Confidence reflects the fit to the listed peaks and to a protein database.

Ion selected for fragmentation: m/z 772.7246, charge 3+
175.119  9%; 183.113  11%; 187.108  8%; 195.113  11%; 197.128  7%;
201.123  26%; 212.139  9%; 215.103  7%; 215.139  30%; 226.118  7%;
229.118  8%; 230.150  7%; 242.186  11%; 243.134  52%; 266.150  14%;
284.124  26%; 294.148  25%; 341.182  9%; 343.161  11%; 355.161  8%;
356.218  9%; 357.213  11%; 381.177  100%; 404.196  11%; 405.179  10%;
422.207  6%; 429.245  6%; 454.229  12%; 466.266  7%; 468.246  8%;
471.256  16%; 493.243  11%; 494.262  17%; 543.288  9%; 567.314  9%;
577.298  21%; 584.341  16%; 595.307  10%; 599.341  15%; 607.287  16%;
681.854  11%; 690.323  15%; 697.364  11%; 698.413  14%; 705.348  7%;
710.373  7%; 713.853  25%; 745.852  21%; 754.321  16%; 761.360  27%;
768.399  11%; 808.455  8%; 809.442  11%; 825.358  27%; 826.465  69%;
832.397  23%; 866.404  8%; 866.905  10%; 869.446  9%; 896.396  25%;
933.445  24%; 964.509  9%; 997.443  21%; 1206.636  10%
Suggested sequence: IEIKDVQPPADLTAAM(ox)NAQM(ox)K (high)
Modified residues: oxidation on M16 and oxidation on M20
Calculated monoisotopic mass: 2315.1501 Da
Precursor error: +0.8 ppm
Bond coverage: 14 of 20
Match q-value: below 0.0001
Protein match: Protein QmcA (VSAL_II0280, B6EQQ6)
Position in protein: 161-181
Protein's organism: Aliivibrio salmonicida
Measured neutral mass: 2315.152 Da
Order not fixed by the main ion series: I1-E2, K4-D5, P8-D11, M20-K21
Assigned peaks:
294.148: y2
422.207: y3
493.243: y4
607.287: y5
754.321: y6
825.358: y7
896.396: y8
997.443: y9
745.852: y14++
243.134: b2
356.218: b3
599.341: b5
698.413: b6
826.465: b7
1206.636: b11
230.150: y2-CH4SO
404.196: y3-H2O
405.179: y3-NH3
429.245: y4-CH4SO
543.288: y5-CH4SO
690.323: y6-CH4SO
761.360: y7-CH4SO
832.397: y8-CH4SO
933.445: y9-CH4SO
713.853: y14-CH4SO++
808.455: b7-H2O
809.442: b7-NH3
595.307: b11-NH3++
215.139: a2
266.150: PPA internal
284.124: PAD internal
343.161: DVQ internal
357.213: IKD internal
381.177: PPAD internal
471.256: KDVQ internal
494.262: PPADL internal

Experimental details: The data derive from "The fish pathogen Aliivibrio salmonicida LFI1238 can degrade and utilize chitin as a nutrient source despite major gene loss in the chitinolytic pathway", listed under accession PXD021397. Derived from Aliivibrio salmonicida LFI1238. Recorded for this sample: strain: LFI1238; medium: minimal medium with 1% beta-chitin as sole carbon source; time: mid-exponential phase. Protein digestion was performed with trypsin. Spectra were acquired by HCD fragmentation; the instrument was Q Exactive.